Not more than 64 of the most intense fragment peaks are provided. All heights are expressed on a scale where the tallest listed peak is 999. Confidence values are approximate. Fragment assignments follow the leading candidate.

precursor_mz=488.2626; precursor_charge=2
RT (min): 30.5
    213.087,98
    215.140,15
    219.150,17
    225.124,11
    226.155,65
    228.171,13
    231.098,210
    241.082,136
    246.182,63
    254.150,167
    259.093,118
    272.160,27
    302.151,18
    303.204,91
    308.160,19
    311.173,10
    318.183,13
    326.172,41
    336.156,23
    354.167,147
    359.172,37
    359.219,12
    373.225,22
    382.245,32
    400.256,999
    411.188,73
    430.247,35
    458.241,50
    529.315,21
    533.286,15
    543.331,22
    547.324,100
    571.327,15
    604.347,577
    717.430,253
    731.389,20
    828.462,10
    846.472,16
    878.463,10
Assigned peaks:
- y2, 246.182
- y3, 303.204
- y4, 400.256
- y5, 547.324
- y6, 604.347
- y7, 717.430
- y7++, 359.219
- y8, 846.472
- b2, 259.093
- y2-H2O, 228.171
- y4-H2O, 382.245
- y8-H2O, 828.462
- b2-H2O, 241.082
- b3-H2O, 354.167
- b4-H2O, 411.188
- a2, 231.098
- internal PGV, 254.150
- internal GFP, 302.151
- internal LGF, 318.183
- internal GFPG, 359.172
Peptide call: EELGFPGVK
ID confidence: 0.99
Modifications: none | Mass error: +3.4 ppm | Intensity explained: 85% | Cleavages seen: 7 of 8 | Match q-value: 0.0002 | Order not shown by the fragments: V8-K9

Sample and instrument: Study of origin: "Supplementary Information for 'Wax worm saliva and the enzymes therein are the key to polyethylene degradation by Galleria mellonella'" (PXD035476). Species sampled: Galleria mellonella. Proteins were subjected to digestion with trypsin. Acquisition was done on Q Exactive HF.